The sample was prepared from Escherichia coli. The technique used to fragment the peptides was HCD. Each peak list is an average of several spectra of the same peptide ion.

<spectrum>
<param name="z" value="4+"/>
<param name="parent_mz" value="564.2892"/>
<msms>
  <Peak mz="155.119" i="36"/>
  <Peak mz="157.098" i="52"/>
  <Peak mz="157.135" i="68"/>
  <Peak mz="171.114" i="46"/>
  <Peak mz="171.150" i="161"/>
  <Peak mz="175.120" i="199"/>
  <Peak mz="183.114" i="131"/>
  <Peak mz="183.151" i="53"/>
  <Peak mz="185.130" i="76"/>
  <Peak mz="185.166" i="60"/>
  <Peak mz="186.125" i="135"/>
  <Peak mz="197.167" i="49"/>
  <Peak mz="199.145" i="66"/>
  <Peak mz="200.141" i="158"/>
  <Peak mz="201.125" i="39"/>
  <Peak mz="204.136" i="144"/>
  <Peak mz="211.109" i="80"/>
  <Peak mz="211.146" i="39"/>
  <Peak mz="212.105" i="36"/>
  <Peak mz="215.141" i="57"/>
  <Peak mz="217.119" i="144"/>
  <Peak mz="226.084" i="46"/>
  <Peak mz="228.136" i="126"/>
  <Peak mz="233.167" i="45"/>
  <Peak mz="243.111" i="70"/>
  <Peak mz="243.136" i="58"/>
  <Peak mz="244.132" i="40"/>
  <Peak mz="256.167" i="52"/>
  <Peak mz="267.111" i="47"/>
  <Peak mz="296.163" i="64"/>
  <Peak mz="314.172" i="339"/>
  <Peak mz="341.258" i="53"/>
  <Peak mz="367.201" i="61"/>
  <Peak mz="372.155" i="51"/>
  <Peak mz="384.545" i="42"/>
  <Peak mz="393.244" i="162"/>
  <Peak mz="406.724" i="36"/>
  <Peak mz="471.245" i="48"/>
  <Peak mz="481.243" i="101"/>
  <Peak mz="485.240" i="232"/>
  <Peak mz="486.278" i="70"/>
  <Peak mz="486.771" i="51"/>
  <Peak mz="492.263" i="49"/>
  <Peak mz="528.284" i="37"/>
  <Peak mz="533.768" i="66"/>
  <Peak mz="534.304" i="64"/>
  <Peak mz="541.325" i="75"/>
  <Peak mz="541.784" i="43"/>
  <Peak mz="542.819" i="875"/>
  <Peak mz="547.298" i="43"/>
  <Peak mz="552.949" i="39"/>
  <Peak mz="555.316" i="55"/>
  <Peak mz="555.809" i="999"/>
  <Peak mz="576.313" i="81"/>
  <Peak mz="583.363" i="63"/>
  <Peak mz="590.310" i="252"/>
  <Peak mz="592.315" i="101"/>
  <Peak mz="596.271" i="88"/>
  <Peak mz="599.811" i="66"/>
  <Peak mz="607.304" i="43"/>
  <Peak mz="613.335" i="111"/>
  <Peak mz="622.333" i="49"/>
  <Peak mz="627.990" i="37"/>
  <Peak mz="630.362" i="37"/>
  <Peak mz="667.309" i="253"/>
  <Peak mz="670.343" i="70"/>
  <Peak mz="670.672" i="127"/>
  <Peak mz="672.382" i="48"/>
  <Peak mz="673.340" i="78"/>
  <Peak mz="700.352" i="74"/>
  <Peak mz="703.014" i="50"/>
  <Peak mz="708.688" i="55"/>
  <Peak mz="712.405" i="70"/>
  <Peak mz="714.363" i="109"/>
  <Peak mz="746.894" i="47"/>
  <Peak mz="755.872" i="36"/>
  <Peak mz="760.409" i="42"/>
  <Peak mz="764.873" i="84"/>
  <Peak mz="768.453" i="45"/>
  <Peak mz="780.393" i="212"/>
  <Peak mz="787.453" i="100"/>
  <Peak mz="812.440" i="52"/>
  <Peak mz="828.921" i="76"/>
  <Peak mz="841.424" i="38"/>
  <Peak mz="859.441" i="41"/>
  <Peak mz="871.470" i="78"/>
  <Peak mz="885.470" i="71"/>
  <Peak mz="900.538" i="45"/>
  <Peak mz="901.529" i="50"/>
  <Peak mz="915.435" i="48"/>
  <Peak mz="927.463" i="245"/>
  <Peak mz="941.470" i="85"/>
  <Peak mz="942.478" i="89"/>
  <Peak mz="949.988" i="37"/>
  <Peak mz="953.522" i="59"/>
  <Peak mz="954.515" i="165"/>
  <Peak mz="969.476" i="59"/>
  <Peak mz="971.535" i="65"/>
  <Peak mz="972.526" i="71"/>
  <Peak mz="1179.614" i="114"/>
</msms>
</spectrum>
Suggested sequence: LNQEIKESEAGKFLADNYGK (prob. 0.99)
Calculated mass: 2253.1277 Da; Matched intensity: 27%; Source protein: Ribonuclease I (rna, P21338); Species: Escherichia coli
Fragment ions:
186.125 → y(2)-H2O
200.141 → a(2)
204.136 → y(2)
211.109 → b(2)-NH3
228.136 → b(2)
367.201 → y(3)
372.155 → internal-NQE
481.243 → y(4)
485.240 → b(4)
492.263 → b(13)^3
528.284 → y(9)^2
552.949 → y(15)^3
592.315 → y(11)^2
596.271 → y(5)
667.309 → y(6)
700.352 → y(13)^2
714.363 → y(19)^3
755.872 → y(14)-H2O^2
764.873 → y(14)^2
780.393 → y(7)
828.921 → y(15)^2
885.470 → y(16)^2
927.463 → y(8)
941.470 → y(17)-NH3^2
949.988 → y(17)^2